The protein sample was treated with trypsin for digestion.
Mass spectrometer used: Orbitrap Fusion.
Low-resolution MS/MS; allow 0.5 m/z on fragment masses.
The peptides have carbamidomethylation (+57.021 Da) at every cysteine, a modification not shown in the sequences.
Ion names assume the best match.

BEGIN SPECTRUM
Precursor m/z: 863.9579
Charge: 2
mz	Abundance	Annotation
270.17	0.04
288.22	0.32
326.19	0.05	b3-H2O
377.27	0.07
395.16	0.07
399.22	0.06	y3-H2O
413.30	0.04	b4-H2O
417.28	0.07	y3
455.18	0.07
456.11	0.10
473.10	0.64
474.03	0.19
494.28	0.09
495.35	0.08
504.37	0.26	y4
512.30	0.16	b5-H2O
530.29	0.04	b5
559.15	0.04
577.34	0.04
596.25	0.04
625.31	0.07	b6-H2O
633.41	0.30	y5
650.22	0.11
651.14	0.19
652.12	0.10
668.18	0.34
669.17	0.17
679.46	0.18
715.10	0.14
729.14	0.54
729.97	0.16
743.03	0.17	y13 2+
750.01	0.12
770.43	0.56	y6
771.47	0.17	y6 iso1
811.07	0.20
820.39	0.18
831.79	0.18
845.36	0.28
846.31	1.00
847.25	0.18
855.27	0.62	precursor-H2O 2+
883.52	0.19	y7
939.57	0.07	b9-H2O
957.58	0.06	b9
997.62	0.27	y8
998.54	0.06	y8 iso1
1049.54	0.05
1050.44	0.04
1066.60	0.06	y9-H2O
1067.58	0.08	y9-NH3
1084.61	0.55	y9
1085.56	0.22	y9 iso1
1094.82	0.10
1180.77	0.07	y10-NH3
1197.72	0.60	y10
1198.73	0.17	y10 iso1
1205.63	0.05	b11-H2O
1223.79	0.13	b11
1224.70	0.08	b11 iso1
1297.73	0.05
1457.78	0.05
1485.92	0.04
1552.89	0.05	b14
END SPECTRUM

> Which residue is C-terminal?
Arginine (R).

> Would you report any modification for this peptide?
None to report.

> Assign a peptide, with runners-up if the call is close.
EITSVLSNLHESNKR
Assignment confidence: high

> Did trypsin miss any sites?
1 missed, following K14.

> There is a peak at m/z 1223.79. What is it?
That's b11 at m/z 1223.79, in other words the first 11 residues (EITSVLSNLHE), charge 1+.

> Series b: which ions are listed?
b5, b9, b11 and b14.